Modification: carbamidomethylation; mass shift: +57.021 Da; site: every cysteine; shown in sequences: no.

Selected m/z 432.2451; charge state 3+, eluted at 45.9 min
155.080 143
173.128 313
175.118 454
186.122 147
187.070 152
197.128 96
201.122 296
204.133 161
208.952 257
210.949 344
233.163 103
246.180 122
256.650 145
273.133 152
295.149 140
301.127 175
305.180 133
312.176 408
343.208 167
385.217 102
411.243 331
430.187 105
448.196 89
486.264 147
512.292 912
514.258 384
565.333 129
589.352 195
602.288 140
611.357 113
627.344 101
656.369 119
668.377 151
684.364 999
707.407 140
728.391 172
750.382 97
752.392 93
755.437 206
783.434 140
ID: IRDELGVTVHR (confidence 99%)
Modified residues: none
Theoretical neutral mass: 1293.7153 Da
Error: -1.4 ppm
Intensity explained: 62%
Bond coverage: 8 of 10
Measured neutral mass: 1293.713 Da
Residues the ladder does not order: I1-D3
Explained peaks:
* 175.118 = y(1) +R
* 312.176 = y(2) +H
* 411.243 = y(3) +V
* 512.292 = y(4) +T
* 256.650 = y(4) 2+
* 611.357 = y(5) +V
* 668.377 = y(6) +G
* 385.217 = b(3) +IRD
* 514.258 = b(4) +E
* 627.344 = b(5) +L
* 684.364 = b(6) +G
* 783.434 = b(7) +V
* 295.149 = y(2)-NH3
* 486.264 = a(4)
* 656.369 = a(6)
* 755.437 = a(7)
* 173.128 = int(VT-CO)
* 201.122 = int(VT)

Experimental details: Cleaved with trypsin. The data come from Q Exactive.